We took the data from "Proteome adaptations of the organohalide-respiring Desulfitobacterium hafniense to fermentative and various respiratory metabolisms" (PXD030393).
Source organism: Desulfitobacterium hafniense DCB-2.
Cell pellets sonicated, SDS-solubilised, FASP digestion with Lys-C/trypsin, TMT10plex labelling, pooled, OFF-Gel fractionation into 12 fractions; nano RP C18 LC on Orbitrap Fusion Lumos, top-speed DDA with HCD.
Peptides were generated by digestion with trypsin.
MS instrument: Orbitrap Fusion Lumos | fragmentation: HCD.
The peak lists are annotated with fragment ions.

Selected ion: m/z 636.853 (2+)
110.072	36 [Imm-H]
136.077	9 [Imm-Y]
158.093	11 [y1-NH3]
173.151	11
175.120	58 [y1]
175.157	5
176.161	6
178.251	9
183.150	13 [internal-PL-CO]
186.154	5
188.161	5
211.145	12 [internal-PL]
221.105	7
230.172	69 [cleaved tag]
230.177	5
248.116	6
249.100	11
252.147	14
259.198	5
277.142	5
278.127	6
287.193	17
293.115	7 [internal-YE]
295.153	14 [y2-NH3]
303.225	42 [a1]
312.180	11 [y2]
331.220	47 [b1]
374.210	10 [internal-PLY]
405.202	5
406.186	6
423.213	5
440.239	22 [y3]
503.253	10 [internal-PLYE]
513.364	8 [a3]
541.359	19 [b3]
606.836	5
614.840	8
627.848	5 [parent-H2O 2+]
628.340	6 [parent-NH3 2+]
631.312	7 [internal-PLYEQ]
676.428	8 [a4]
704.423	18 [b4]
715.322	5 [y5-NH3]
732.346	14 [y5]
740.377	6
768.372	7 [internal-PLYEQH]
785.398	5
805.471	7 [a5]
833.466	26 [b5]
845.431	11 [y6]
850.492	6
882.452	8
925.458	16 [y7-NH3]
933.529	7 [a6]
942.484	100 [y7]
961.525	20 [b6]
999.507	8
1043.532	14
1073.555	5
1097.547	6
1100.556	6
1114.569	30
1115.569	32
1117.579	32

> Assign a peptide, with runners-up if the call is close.
[TMT6plex]-TPLYEQHR
How sure: confident